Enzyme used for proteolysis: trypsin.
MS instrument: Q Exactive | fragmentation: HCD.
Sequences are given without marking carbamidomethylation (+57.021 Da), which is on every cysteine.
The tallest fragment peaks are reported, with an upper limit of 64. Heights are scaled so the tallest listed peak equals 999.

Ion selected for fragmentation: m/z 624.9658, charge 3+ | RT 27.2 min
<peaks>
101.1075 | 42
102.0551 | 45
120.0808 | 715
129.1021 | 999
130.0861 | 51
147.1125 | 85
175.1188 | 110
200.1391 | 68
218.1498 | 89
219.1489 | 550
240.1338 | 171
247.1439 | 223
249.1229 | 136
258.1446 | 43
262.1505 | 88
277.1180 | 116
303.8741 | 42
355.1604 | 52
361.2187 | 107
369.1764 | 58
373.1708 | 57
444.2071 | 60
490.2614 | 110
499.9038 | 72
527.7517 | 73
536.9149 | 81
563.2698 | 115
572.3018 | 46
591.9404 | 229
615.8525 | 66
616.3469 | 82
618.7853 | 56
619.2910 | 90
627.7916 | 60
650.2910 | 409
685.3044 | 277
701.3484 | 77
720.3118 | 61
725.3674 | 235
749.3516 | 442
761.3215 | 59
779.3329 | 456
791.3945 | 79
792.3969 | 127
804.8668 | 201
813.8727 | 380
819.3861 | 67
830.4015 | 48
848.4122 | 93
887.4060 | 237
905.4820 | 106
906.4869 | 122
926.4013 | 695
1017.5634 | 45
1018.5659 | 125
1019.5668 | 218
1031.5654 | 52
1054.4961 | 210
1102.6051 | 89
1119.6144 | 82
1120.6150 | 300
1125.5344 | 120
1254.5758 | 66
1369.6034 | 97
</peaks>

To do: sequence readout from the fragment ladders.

The precursor's neutral mass is 1871.876 Da, given m/z 624.9658 and charge 3+.

y ladder, starting at 19.018 for water plus a proton, read from the C-terminus:
y1 175.1188: +156.1010 = R
y2 262.1505: +87.0317 = S
y3 361.2187: +99.0682 = V
y4 490.2614: +129.0427 = E
y5 650.2910: +160.0296 = C(+57.02)
y6 779.3329: +129.0419 = E
y7 926.4013: +147.0684 = F
y8 1054.4961: +128.0948 = K
y9 1125.5344: +71.0383 = A
y10 1254.5758: +129.0414 = E
y11 1369.6034: +115.0276 = D
Beyond the last y ion, up to the whole peptide (MH+): 503.28 = an open gap

Reading from the N-terminal end, the b series starts at a proton (1.007):
b2 247.1439: +246.1366 = a gap that could be F + V
b 819.3861: +572.2422 = an open gap

Across the two ladders, b 247.1439 to the complement of y 1369.6034: 257.14 = a gap that could be E + K, or R + T

From these steps alone: <246.1366><257.14>DEAKFECEVSR.

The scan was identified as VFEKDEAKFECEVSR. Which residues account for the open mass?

VF weighs 246.137, for the gap of 246.1366.
EK weighs 257.138, for the gap of 257.14.
Calculated mass 1871.872 Da; observed 1871.876 Da.

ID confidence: 0.99
Interpreted peaks:
101.1075,K immonium
102.0551,E immonium
120.0808,F immonium
175.1188,y1+
200.1391,int. AK
219.1489,a2+
240.1338,int. EK-H2O
247.1439,b2+
249.1229,int. FE-CO
258.1446,int. EK
262.1505,y2+
277.1180,int. FE
355.1604,int. EKD-H2O
361.2187,y3+
373.1708,int. EKD
444.2071,int. KDEA
490.2614,y4+
499.9038,y12+++
527.7517,y8++
563.2698,y9++
591.9404,y14+++
618.7853,y10-H2O++
619.2910,precursor-NH3+++
627.7916,y10++
650.2910,y5+
685.3044,y11++
749.3516,y12++
761.3215,y6-H2O+
779.3329,y6+
791.3945,a7+
804.8668,y13-H2O++
813.8727,y13++
819.3861,b7+
887.4060,y14++
926.4013,y7+
1054.4961,y8+
1125.5344,y9+
1254.5758,y10+
1369.6034,y11+